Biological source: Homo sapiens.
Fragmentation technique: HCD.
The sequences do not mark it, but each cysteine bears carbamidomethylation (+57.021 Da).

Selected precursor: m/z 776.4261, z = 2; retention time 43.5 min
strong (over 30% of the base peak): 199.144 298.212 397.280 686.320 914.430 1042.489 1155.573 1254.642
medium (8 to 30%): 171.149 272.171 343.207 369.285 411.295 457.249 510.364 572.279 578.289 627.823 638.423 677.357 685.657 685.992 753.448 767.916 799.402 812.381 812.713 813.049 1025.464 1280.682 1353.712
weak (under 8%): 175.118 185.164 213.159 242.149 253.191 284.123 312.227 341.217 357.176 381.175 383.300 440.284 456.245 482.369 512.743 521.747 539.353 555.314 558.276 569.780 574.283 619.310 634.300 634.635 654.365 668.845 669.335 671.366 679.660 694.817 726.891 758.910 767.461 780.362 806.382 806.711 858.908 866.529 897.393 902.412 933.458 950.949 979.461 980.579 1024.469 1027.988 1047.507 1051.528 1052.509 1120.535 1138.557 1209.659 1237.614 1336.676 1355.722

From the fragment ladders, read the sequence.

The precursor m/z of 776.4261 at charge 2+ translates to a neutral mass of 1550.838 Da.

y ladder from the C-terminus, baseline water + proton = 19.018:
y1 175.118: +156.100 = R
y2 272.171: +97.053 = P
y3 343.207: +71.036 = A
y4 457.249: +114.042 = N
y5 572.279: +115.030 = D
y6 686.320: +114.041 = N
y7 799.402: +113.082 = L/I
y8 914.430: +115.028 = D
y9 1042.489: +128.059 = Q
y10 1155.573: +113.084 = L/I
y11 1254.642: +99.069 = V
y12 1353.712: +99.070 = V
What is left from the last y ion to MH+: 198.13 = a mass that would fit V + V

Start at 1.007 (a proton) and follow the b series from the N-terminus:
b2 199.144: +198.137 = a mass that would fit V + V
b3 298.212: +99.068 = V
b4 397.280: +99.068 = V
b5 510.364: +113.084 = L/I
b6 638.423: +128.059 = Q
b7 753.448: +115.025 = D
b8 866.529: +113.081 = L/I
b9 980.579: +114.050 = N
b 1280.682: +300.103 = a gap that fits H + Y, or N + W (order open)
(MH+ - H2O) less the final b ion: 253.15 = a gap that fits P + R (order open)

Reading, N- to C-terminus: [gap 198.137]VVLQDLNDNAPR (unresolved stretches are given as masses). Read L as L or I.

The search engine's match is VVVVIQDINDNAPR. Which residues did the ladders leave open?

VV weighs 198.137, for the gap of 198.137.
Total: 1550.842 Da calculated, 1550.838 Da from the precursor.

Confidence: near certain
Fragment matches: 175.118: y1 | 272.171: y2 | 343.207: y3 | 457.249: y4 | 572.279: y5 | 686.320: y6 | 799.402: y7 | 914.430: y8 | 1042.489: y9 | 521.747: y9²⁺ | 1155.573: y10 | 578.289: y10²⁺ | 1254.642: y11 | 627.823: y11²⁺ | 1353.712: y12 | 677.357: y12²⁺ | 726.891: y13²⁺ | 199.144: b2 | 298.212: b3 | 397.280: b4 | 510.364: b5 | 638.423: b6 | 753.448: b7 | 866.529: b8 | 980.579: b9 | 1280.682: b12 | 1024.469: y9-H2O | 1025.464: y9-NH3 | 512.743: y9-H2O²⁺ | 569.780: y10-NH3²⁺ | 1237.614: y11-NH3 | 619.310: y11-NH3²⁺ | 1336.676: y12-NH3 | 668.845: y12-NH3²⁺ | 171.149: a2 | 369.285: a4 | 482.369: a5 | 767.916: p-NH3²⁺ | 185.164: internal VI-CO | 213.159: internal VI | 242.149: internal IQ | 312.227: internal VVI | 341.217: internal VIQ | 357.176: internal IQD | 411.295: internal VVVI | 440.284: internal VVIQ | 456.245: internal VIQD